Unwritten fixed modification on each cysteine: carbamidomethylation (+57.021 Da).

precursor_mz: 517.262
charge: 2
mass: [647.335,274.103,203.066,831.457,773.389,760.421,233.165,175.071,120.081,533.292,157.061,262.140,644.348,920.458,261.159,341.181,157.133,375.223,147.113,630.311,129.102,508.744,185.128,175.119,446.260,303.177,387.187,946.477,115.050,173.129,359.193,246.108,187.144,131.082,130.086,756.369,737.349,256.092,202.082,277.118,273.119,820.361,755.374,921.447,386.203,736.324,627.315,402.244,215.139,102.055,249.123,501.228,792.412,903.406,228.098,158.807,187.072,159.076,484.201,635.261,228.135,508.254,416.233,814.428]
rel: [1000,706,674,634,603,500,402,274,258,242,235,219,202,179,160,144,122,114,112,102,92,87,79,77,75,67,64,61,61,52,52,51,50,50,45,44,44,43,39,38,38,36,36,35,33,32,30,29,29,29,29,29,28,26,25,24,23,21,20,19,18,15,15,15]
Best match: SDALNSAIDK
Confidence: 0.99
Not ruled out: nothing close
Chemical formula: C42H72N12O18
Theoretical neutral mass: 1032.5088 Da
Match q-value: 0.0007
Protein: Catenin alpha-1 (CTNNA1, P35221)
Organism: Homo sapiens
Residues the ladder does not order: none
Marked peaks: 647.335 y6 | 274.103 b3 | 203.066 b2 | 831.457 y8 | 760.421 y7 | 175.071 a2 | 533.292 y5 | 262.140 y2 | 157.133 internal AL-CO | 375.223 y3 | 147.113 y1 | 630.311 y6-NH3 | 129.102 y1-H2O | 508.744 precursor-NH3^2+ | 185.128 internal AL | 446.260 y4 | 387.187 b4 | 946.477 y9 | 359.193 a4 | 246.108 a3 | 131.082 internal SA-CO | 130.086 y1-NH3 | 256.092 b3-H2O | 202.082 internal NS | 273.119 internal NSA | 386.203 internal ALNS | 501.228 b5 | 187.072 internal DA | 159.076 internal SA | 484.201 b5-NH3 | 228.135 internal LN | 508.254 precursor-H2O^2+ | 416.233 y8^2+ | 814.428 y8-NH3

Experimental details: The sample under study is from Homo sapiens. DSP-crosslinked HCT116 lysates; antibody pull-down on protein G magnetic beads, on-column trypsin digestion, C18 StageTips; 50 cm PepMap column, 140 min gradient, Q Exactive Plus, data-dependent top-10 HCD; MaxQuant/Andromeda peak lists. The protein sample was treated with trypsin for digestion. Mass spectrometer: Q Exactive Plus. Fragment m/z values are singly charged equivalents where a charge could be assigned, and as recorded otherwise.